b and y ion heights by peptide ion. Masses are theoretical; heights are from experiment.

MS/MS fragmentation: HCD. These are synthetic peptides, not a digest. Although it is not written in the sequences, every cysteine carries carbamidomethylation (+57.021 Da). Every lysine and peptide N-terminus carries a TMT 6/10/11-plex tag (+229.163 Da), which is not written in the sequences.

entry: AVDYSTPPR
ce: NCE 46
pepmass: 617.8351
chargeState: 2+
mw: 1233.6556
peak_list:
- {mz: 934.463, y: 200, assignment: "y(8)"}
- {mz: 866.446, y: 400, assignment: "b(6)"}
- {mz: 835.394, y: 400, assignment: "y(7)"}
- {mz: 765.398, y: 2300, assignment: "b(5)"}
- {mz: 720.367, y: 3300, assignment: "y(6)"}
- {mz: 678.366, y: 2600, assignment: "b(4)"}
- {mz: 557.304, y: 400, assignment: "y(5)"}
- {mz: 515.303, y: 9999, assignment: "b(3)"}
- {mz: 470.272, y: 500, assignment: "y(4)"}
- {mz: 400.276, y: 1999, assignment: "b(2)"}
- {mz: 369.224, y: 3200, assignment: "y(3)"}
- {mz: 301.207, y: 4399, assignment: "b(1)"}
- {mz: 272.172, y: 900, assignment: "y(2)"}
- {mz: 175.119, y: 3501, assignment: "y(1)"}

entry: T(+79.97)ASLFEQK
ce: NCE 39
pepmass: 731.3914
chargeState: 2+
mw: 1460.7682
peak_list:
- {mz: 1051.599, y: 4399, assignment: "y(7)"}
- {mz: 980.561, y: 3100, assignment: "y(6)"}
- {mz: 893.529, y: 2500, assignment: "y(5)"}
- {mz: 829.406, y: 400, assignment: "b(5)"}
- {mz: 780.445, y: 7201, assignment: "y(4)"}
- {mz: 633.377, y: 6401, assignment: "y(3)"}
- {mz: 504.334, y: 8300, assignment: "y(2)"}
- {mz: 482.221, y: 500, assignment: "b(2)"}
- {mz: 411.184, y: 3701, assignment: "b(1)"}
- {mz: 376.276, y: 9999, assignment: "y(1)"}

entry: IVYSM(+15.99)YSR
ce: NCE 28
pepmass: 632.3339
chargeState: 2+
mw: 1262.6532
peak_list:
- {mz: 1089.549, y: 500, assignment: "b(7)"}
- {mz: 1002.517, y: 600, assignment: "b(6)"}
- {mz: 921.413, y: 1500, assignment: "y(7)"}
- {mz: 839.453, y: 2099, assignment: "b(5)"}
- {mz: 822.345, y: 600, assignment: "y(6)"}
- {mz: 692.418, y: 5200, assignment: "b(4)"}
- {mz: 659.282, y: 400, assignment: "y(5)"}
- {mz: 605.386, y: 4599, assignment: "b(3)"}
- {mz: 442.323, y: 6498, assignment: "b(2)"}
- {mz: 425.214, y: 1800, assignment: "y(3)"}
- {mz: 343.254, y: 9999, assignment: "b(1)"}
- {mz: 262.151, y: 1200, assignment: "y(2)"}
- {mz: 175.119, y: 8300, assignment: "y(1)"}

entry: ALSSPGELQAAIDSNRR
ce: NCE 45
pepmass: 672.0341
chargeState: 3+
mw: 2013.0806
peak_list:
- {mz: 1112.615, y: 300, assignment: "b(9)"}
- {mz: 1030.539, y: 100, assignment: "y(9)"}
- {mz: 984.556, y: 1000, assignment: "b(8)"}
- {mz: 920.492, y: 100, assignment: "b(16)^2"}
- {mz: 902.480, y: 300, assignment: "y(8)"}
- {mz: 871.472, y: 7299, assignment: "b(7)"}
- {mz: 831.443, y: 300, assignment: "y(7)"}
- {mz: 800.906, y: 100, assignment: "y(15)^2"}
- {mz: 760.406, y: 200, assignment: "y(6)"}
- {mz: 757.390, y: 100, assignment: "y(14)^2"}
- {mz: 742.430, y: 5097, assignment: "b(6)"}
- {mz: 713.873, y: 500, assignment: "y(13)^2"}
- {mz: 685.408, y: 200, assignment: "b(5)"}
- {mz: 665.347, y: 100, assignment: "y(12)^2"}
- {mz: 647.322, y: 300, assignment: "y(5)"}
- {mz: 588.355, y: 9999, assignment: "b(4)"}
- {mz: 572.315, y: 400, assignment: "y(10)^2"}
- {mz: 532.295, y: 1600, assignment: "y(4)"}
- {mz: 515.773, y: 200, assignment: "y(9)^2"}
- {mz: 501.323, y: 6000, assignment: "b(3)"}
- {mz: 451.744, y: 300, assignment: "y(8)^2"}
- {mz: 445.263, y: 100, assignment: "y(3)"}
- {mz: 416.225, y: 300, assignment: "y(7)^2"}
- {mz: 414.291, y: 4699, assignment: "b(2)"}
- {mz: 380.707, y: 200, assignment: "y(6)^2"}
- {mz: 331.220, y: 400, assignment: "y(2)"}
- {mz: 324.165, y: 300, assignment: "y(5)^2"}
- {mz: 301.207, y: 5698, assignment: "b(1)"}
- {mz: 266.651, y: 4199, assignment: "y(4)^2"}
- {mz: 223.135, y: 100, assignment: "y(3)^2"}
- {mz: 175.119, y: 7402, assignment: "y(1)"}
- {mz: 166.114, y: 100, assignment: "y(2)^2"}

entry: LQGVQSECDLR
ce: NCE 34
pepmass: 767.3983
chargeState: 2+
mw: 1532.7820
peak_list:
- {mz: 1246.594, y: 1200, assignment: "b(9)"}
- {mz: 1191.542, y: 400, assignment: "y(10)"}
- {mz: 1063.484, y: 400, assignment: "y(9)"}
- {mz: 971.536, y: 400, assignment: "b(7)"}
- {mz: 907.394, y: 200, assignment: "y(7)"}
- {mz: 842.493, y: 200, assignment: "b(6)"}
- {mz: 779.335, y: 200, assignment: "y(6)"}
- {mz: 755.461, y: 700, assignment: "b(5)"}
- {mz: 627.403, y: 800, assignment: "b(4)"}
- {mz: 563.261, y: 500, assignment: "y(4)"}
- {mz: 528.334, y: 600, assignment: "b(3)"}
- {mz: 471.313, y: 1000, assignment: "b(2)"}
- {mz: 403.230, y: 100, assignment: "y(3)"}
- {mz: 343.254, y: 1899, assignment: "b(1)"}
- {mz: 288.203, y: 9999, assignment: "y(2)"}
- {mz: 175.119, y: 1500, assignment: "y(1)"}

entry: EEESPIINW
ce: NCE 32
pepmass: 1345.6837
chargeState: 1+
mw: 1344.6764
peak_list:
- {mz: 1141.594, y: 3501, assignment: "b(8)"}
- {mz: 1027.551, y: 6098, assignment: "b(7)"}
- {mz: 914.467, y: 9999, assignment: "b(6)"}
- {mz: 801.383, y: 1899, assignment: "b(5)"}
- {mz: 729.393, y: 200, assignment: "y(6)"}
- {mz: 704.330, y: 8300, assignment: "b(4)"}
- {mz: 642.361, y: 900, assignment: "y(5)"}
- {mz: 617.298, y: 5497, assignment: "b(3)"}
- {mz: 488.255, y: 2199, assignment: "b(2)"}
- {mz: 432.224, y: 200, assignment: "y(3)"}
- {mz: 359.213, y: 1300, assignment: "b(1)"}
- {mz: 319.140, y: 300, assignment: "y(2)"}

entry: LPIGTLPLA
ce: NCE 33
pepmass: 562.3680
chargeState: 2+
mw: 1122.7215
peak_list:
- {mz: 824.544, y: 9999, assignment: "b(6)"}
- {mz: 711.460, y: 6498, assignment: "b(5)"}
- {mz: 610.413, y: 800, assignment: "b(4)"}
- {mz: 553.391, y: 600, assignment: "b(3)"}
- {mz: 413.276, y: 400, assignment: "y(4)"}
- {mz: 343.254, y: 2300, assignment: "b(1)"}
- {mz: 300.192, y: 9901, assignment: "y(3)"}
- {mz: 203.139, y: 1000, assignment: "y(2)"}

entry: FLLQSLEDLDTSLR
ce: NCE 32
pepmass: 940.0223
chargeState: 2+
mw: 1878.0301
peak_list:
- {mz: 1704.926, y: 400, assignment: "b(13)"}
- {mz: 1591.842, y: 200, assignment: "b(12)"}
- {mz: 1504.810, y: 700, assignment: "b(11)"}
- {mz: 1502.806, y: 2199, assignment: "y(13)"}
- {mz: 1403.762, y: 3701, assignment: "b(10)"}
- {mz: 1389.722, y: 2800, assignment: "y(12)"}
- {mz: 1288.735, y: 600, assignment: "b(9)"}
- {mz: 1276.638, y: 2199, assignment: "y(11)"}
- {mz: 1175.651, y: 4099, assignment: "b(8)"}
- {mz: 1148.579, y: 2900, assignment: "y(10)"}
- {mz: 1061.547, y: 1300, assignment: "y(9)"}
- {mz: 1060.624, y: 1600, assignment: "b(7)"}
- {mz: 948.463, y: 1000, assignment: "y(8)"}
- {mz: 819.421, y: 1300, assignment: "y(7)"}
- {mz: 818.497, y: 1899, assignment: "b(5)"}
- {mz: 731.465, y: 3701, assignment: "b(4)"}
- {mz: 704.394, y: 5800, assignment: "y(6)"}
- {mz: 603.407, y: 4499, assignment: "b(3)"}
- {mz: 591.310, y: 600, assignment: "y(5)"}
- {mz: 490.323, y: 5698, assignment: "b(2)"}
- {mz: 476.283, y: 9999, assignment: "y(4)"}
- {mz: 377.239, y: 5400, assignment: "b(1)"}
- {mz: 375.235, y: 500, assignment: "y(3)"}
- {mz: 288.203, y: 400, assignment: "y(2)"}
- {mz: 175.119, y: 2400, assignment: "y(1)"}

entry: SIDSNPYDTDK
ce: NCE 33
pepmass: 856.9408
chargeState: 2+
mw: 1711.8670
peak_list:
- {mz: 1396.679, y: 600, assignment: "y(10)"}
- {mz: 1337.606, y: 2800, assignment: "b(10)"}
- {mz: 1283.595, y: 1300, assignment: "y(9)"}
- {mz: 1222.579, y: 400, assignment: "b(9)"}
- {mz: 1168.568, y: 3701, assignment: "y(8)"}
- {mz: 1121.531, y: 3899, assignment: "b(8)"}
- {mz: 1081.536, y: 1000, assignment: "y(7)"}
- {mz: 1006.504, y: 700, assignment: "b(7)"}
- {mz: 967.493, y: 6298, assignment: "y(6)"}
- {mz: 870.441, y: 700, assignment: "y(5)"}
- {mz: 843.441, y: 600, assignment: "b(6)"}
- {mz: 746.388, y: 6699, assignment: "b(5)"}
- {mz: 707.377, y: 1700, assignment: "y(4)"}
- {mz: 632.345, y: 2099, assignment: "b(4)"}
- {mz: 592.350, y: 6801, assignment: "y(3)"}
- {mz: 545.313, y: 9501, assignment: "b(3)"}
- {mz: 491.303, y: 1100, assignment: "y(2)"}
- {mz: 430.286, y: 1899, assignment: "b(2)"}
- {mz: 376.276, y: 9999, assignment: "y(1)"}
- {mz: 317.202, y: 3100, assignment: "b(1)"}